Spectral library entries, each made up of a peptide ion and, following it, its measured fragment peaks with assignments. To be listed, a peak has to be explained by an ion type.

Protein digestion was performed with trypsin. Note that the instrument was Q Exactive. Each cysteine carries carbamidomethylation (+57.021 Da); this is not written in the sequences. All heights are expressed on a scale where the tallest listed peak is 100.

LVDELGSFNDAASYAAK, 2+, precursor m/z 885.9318
[185.165, 100] = a2;[245.077, 81] = int. DE;[328.187, 59] = b3;[213.160, 52] = b2;[1201.555, 50] = y12;
[358.162, 48] = int. DEL;[539.281, 48] = y5;[457.230, 30] = b4;[910.418, 27] = y9;[1057.487, 23] = y10;
[681.353, 23] = y7;[1144.518, 23] = y11;[147.112, 22] = y1;[289.186, 22] = y3;[610.317, 20] = y6;
[452.249, 20] = y4;[120.081, 20] = F immonium;[218.150, 20] = y2;[344.144, 18] = int. VDE;[429.235, 18] = a4;
[129.102, 17] = y1-H2O;[215.103, 16] = int. VD;[217.082, 13] = int. DE-CO;[136.076, 13] = Y immonium;[243.134, 9] = int. EL;
[796.386, 8] = y8;[322.139, 7] = int. ASY;[340.150, 7] = int. DEL-H2O;[1183.535, 7] = y12-H2O;[415.183, 6] = int. DELG;
[207.113, 6] = int. SF-CO;[130.086, 5] = y1-NH3;[235.107, 5] = int. SF;[102.055, 5] = E immonium;[393.173, 4] = int. AASY;
[225.122, 4] = int. EL-H2O
Certainty: 0.99

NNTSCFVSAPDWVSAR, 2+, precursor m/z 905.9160
[988.487, 100] = y9;[618.337, 80] = y5;[830.414, 54] = y7;[229.094, 43] = b2;[1087.558, 42] = y10;
[1234.619, 37] = y11;[901.455, 26] = y8;[1394.645, 22] = y12;[175.120, 21] = y1;[399.167, 20] = b4-H2O;
[212.067, 20] = b2-NH3;[1481.690, 18] = y13;[330.141, 13] = b3;[312.131, 12] = b3-H2O;[333.188, 12] = y3;
[120.081, 9] = F immonium;[133.043, 9] = C(cam) immonium;[213.087, 7] = int. PD;[313.115, 6] = b3-NH3;[248.070, 6] = int. SC;
[432.258, 6] = y4;[316.163, 5] = y3-NH3;[308.106, 5] = int. CF;[395.139, 5] = int. SCF;[216.099, 5] = int. NT;
[813.392, 4] = y7-NH3;[246.156, 4] = y2;[1376.634, 3] = y12-H2O;[280.114, 3] = int. CF-CO;[733.363, 2] = y6;
[559.188, 2] = b5-H2O;[1069.540, 2] = y10-H2O;[158.093, 2] = y1-NH3;[417.172, 2] = b4;[498.236, 2] = int. PDWV;
[159.077, 2] = int. SA
Certainty: 0.99

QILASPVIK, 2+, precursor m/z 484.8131
[214.156, 100] = a2;[129.103, 92] = y1-H2O;[456.319, 88] = y4;[260.198, 82] = y2;[147.113, 76] = y1;
[614.389, 61] = y6;[130.087, 57] = y1-NH3;[727.475, 49] = y7;[543.351, 46] = y5;[224.140, 44] = b2-H2O;
[495.296, 36] = b5-H2O;[284.161, 35] = int. SPV;[691.416, 28] = b7-H2O;[310.213, 25] = int. PVI;[355.199, 20] = int. ASPV;
[338.207, 18] = b3-NH3;[101.071, 18] = a1;[337.223, 17] = b3-H2O;[408.261, 15] = b4-H2O;[242.150, 13] = b2;
[397.243, 12] = int. SPVI;[242.187, 12] = y2-H2O;[256.130, 10] = int. ASP;[266.151, 10] = int. SPV-H2O;[272.161, 9] = int. LAS;
[238.119, 9] = int. ASP-H2O;[225.123, 6] = b2-NH3;[592.349, 6] = b6-H2O
Certainty: 0.99

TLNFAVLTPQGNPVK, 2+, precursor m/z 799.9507
[739.409, 100] = y7;[187.144, 60] = a2;[953.541, 57] = y9;[840.459, 41] = y8;[215.139, 37] = b2;
[120.081, 35] = F immonium;[329.183, 29] = b3;[1123.645, 27] = y11;[343.236, 25] = y3;[147.113, 25] = y1;
[312.156, 25] = b3-NH3;[397.184, 23] = int. PQGN;[333.156, 21] = int. NFA;[101.071, 21] = Q immonium;[129.102, 18] = y1-H2O;
[514.300, 16] = y5;[130.086, 13] = y1-NH3
Certainty: 0.99

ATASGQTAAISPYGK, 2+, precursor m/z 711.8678
[464.252, 100] = y4;[551.283, 82] = y5;[155.082, 61] = b2-H2O;[204.135, 43] = y2;[145.098, 31] = a2;
[173.092, 28] = b2;[129.102, 25] = y1-H2O;[226.120, 23] = b3-H2O;[735.404, 19] = y7;[907.484, 18] = y9;
[147.113, 16] = y1;[367.197, 15] = y3;[159.076, 14] = int. AS;[664.369, 13] = y6;[273.120, 13] = int. SGQ;
[136.076, 12] = Y immonium;[187.109, 11] = y2-NH3;[806.440, 9] = y8;[533.272, 8] = y5-H2O;[101.072, 8] = Q immonium;
[498.229, 8] = b6-H2O;[185.093, 7] = int. SP;[313.150, 7] = b4-H2O;[244.130, 7] = b3;[130.086, 7] = y1-NH3;
[348.154, 7] = int. SPY;[1092.559, 6] = y11;[331.162, 6] = b4;[370.169, 5] = b5-H2O;[405.175, 4] = int. SPYG;
[260.126, 4] = int. TAS;[318.146, 4] = int. PYG;[145.061, 4] = int. SG;[446.237, 3] = y4-H2O;[186.124, 3] = y2-H2O
Certainty: 0.99